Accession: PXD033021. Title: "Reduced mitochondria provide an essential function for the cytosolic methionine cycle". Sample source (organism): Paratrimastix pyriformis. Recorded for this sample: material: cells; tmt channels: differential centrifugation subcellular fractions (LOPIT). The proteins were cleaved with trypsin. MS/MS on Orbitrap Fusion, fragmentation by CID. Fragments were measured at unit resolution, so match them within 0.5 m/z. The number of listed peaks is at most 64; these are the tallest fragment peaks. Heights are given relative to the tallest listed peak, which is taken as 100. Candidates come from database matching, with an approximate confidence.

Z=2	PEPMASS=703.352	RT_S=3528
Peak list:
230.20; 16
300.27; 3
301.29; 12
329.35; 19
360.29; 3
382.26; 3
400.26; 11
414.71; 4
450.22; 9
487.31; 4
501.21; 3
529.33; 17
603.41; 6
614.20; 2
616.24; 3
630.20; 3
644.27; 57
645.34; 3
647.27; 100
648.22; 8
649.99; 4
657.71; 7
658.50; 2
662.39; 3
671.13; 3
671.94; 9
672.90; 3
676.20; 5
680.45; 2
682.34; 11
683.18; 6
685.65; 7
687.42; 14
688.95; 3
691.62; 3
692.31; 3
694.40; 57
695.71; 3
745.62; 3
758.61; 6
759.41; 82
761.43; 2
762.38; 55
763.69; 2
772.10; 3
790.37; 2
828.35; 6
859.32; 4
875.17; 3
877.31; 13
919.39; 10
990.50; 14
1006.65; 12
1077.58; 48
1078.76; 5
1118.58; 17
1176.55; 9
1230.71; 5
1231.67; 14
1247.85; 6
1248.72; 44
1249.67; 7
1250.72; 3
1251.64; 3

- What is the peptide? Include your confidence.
  [+229.1629]-VAEDDC[+57.0215]AQLR (99%)

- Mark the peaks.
  y5 647.27 | b5 759.41 | b4 644.27 | prec-H2O++ 694.40 | y6 762.38 | y9 1077.58 | b1 329.35 | b3 529.33 | b8 1118.58 | b7 990.50 | b9 1231.67 | y7 877.31 | y8 1006.65 | a1 301.29 | b2 400.26 | b6 919.39 | y5 M+1 648.22 | y9 M+1 1078.76 | y7-H2O 859.32 | y4 487.31 | a3 501.21 | b4 M+1 645.34 | b2-H2O 382.26